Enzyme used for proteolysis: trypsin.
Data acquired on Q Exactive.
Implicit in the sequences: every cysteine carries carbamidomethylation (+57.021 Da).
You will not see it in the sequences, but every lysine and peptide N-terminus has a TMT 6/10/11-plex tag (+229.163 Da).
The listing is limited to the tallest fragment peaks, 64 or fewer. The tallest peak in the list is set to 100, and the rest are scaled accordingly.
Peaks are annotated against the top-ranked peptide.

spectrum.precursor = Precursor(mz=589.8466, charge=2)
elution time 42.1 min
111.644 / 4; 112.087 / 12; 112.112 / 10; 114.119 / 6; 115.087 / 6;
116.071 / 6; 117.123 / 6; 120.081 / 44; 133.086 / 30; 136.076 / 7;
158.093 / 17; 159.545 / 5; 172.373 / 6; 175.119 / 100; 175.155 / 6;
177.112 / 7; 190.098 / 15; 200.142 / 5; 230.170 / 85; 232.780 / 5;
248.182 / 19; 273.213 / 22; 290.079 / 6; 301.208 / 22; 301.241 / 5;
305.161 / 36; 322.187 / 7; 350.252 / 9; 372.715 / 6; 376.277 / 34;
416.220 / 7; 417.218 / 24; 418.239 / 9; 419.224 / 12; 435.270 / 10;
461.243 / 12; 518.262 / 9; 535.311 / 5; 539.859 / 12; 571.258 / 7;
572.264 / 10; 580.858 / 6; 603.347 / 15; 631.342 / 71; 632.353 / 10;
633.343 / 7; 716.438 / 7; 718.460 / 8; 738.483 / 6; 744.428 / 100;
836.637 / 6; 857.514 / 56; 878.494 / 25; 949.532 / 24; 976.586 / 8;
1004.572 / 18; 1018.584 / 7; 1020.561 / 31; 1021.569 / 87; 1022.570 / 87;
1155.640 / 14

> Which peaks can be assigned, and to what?
imm R-NH3 = 112.087; imm F = 120.081; y1-NH3 = 158.093; y1 = 175.119; tag ion = 230.170; a1 = 273.213; b1 = 301.208; y2-NH3 = 305.161; y2 = 322.187; y3-NH3 = 418.239; y3 = 435.270; b2 = 461.243; b3 = 518.262; a4 = 603.347; b4 = 631.342; a5 = 716.438; y6 = 718.460; b5 = 744.428; b6 = 857.514; y7 = 878.494; a7 = 976.586; b7 = 1004.572

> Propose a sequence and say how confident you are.
ACGLIIFR (secure)

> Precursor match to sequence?
That is an error of -4.9 ppm, since the calculated m/z is 589.8495.

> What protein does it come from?
Bis(5'-nucleosyl)-tetraphosphatase [asymmetrical] (Nudt2, P56380), residues 5 to 12.